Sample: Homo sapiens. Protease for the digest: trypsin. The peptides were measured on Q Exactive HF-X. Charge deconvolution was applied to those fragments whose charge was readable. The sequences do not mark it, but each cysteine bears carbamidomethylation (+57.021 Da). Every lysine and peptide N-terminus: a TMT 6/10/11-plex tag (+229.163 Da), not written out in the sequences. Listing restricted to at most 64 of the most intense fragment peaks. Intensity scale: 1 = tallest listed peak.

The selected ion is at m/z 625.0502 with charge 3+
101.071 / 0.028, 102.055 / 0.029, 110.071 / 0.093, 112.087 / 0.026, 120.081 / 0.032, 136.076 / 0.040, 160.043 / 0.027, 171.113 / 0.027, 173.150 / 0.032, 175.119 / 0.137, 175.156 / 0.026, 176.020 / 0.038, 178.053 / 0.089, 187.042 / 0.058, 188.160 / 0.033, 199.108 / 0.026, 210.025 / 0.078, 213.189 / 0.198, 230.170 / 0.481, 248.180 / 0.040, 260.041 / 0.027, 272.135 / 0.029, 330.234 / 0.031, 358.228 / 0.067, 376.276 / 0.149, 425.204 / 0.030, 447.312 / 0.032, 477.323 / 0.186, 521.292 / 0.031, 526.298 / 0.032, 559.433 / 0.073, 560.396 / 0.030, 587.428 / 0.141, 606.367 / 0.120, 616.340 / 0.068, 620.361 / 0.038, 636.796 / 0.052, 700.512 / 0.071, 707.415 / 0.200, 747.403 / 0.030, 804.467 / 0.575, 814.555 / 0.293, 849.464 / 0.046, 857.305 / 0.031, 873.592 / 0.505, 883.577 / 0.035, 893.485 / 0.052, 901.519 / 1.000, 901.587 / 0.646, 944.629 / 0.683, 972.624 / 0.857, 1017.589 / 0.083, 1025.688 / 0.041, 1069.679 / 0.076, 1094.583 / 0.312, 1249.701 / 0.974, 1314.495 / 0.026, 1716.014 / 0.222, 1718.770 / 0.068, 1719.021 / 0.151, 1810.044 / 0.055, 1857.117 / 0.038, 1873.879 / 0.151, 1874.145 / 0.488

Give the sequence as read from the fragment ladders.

In neutral form, the 3+ precursor at m/z 625.0502 has a mass of 1872.129 Da.

y series, reading in from the C-terminus, initial value water plus a proton (19.018):
y1 376.276: +357.258 = K(+229.16)
y2 477.323: +101.047 = T
y3 606.367: +129.044 = E
y4 707.415: +101.048 = T
y5 804.467: +97.052 = P
y6 901.519: +97.052 = P
Difference between MH+ and the last y ion: 971.62 = an unresolved gap

b series read N-terminus first; origin at a proton (1.007):
b1 587.428: +586.421 = K(+229.16) with the terminal +229.16
b2 700.512: +113.084 = L/I
b3 814.555: +114.043 = N
b4 901.587: +87.032 = S
b5 972.624: +71.037 = A
b6 1069.679: +97.055 = P

KINSAPPTETK is the matched peptide, and its calculated mass is 1872.129 Da. Caveat: nothing in these steps tells L from I.

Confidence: very strong
Annotation: 376.276 = y1, 477.323 = y2, 606.367 = y3, 707.415 = y4, 804.467 = y5, 901.519 = y6, 587.428 = b1, 700.512 = b2, 814.555 = b3, 901.587 = b4, 972.624 = b5, 1069.679 = b6, 521.292 = y8-H2O^2+, 883.577 = b4-H2O, 559.433 = a1, 873.592 = a4, 944.629 = a5, 171.113 = int PT-CO, 199.108 = int PT, 425.204 = int PPTE, 102.055 = imm(E), 230.170 = cleaved tag